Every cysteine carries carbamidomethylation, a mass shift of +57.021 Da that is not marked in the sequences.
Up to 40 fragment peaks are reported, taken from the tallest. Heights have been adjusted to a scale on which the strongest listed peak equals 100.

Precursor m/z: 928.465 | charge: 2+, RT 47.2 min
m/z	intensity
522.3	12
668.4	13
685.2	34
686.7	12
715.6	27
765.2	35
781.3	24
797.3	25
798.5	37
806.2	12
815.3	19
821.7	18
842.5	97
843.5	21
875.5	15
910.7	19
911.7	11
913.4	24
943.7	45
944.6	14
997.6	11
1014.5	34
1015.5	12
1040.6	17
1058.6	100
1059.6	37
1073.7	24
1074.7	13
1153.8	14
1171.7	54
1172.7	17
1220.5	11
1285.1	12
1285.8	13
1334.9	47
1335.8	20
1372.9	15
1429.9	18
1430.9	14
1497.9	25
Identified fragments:
y7 842.5
y8 +T 943.7
y9 +D 1058.6
y10 +I 1171.7
y11 +Y 1334.9
y12 +Y 1497.9
y13^2+ +M 815.3
b4 522.3
b5 +Y 685.2
b6 +I 798.5
b7 +D 913.4
b8 +T 1014.5
y9-H2O 1040.6
y10-H2O 1153.8
y13-H2O^2+ 806.2
b5-NH3 668.4
b6-NH3 781.3
b8-NH3 997.6
y7 iso1 843.5
y8 iso1 944.6
b8 iso1 1015.5
y9 iso1 1059.6
y10 iso1 1172.7
y11 iso1 1335.8
Possible identities:
#1 NLMYYIDTPTQEIVR - very high, 99%
PTMs: none
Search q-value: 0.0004
Protein: Putative sugar lactone lactonase YvrE (yvrE, O34940)
Position in protein: 155-169
Measured neutral mass: 1854.915 Da
Stretches of unproven order: N1-L2, P9-R15

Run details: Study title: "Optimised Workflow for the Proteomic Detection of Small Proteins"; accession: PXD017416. Source species: Bacillus subtilis subsp. subtilis str. 168. The sample: strain: 168 trp+; material: cells (intracellular proteins); extract: Arg-C digest; method: LTQ Orbitrap Elite, CID. The method of fragmentation was CID. Low-resolution MS/MS; allow 0.5 m/z on fragment masses.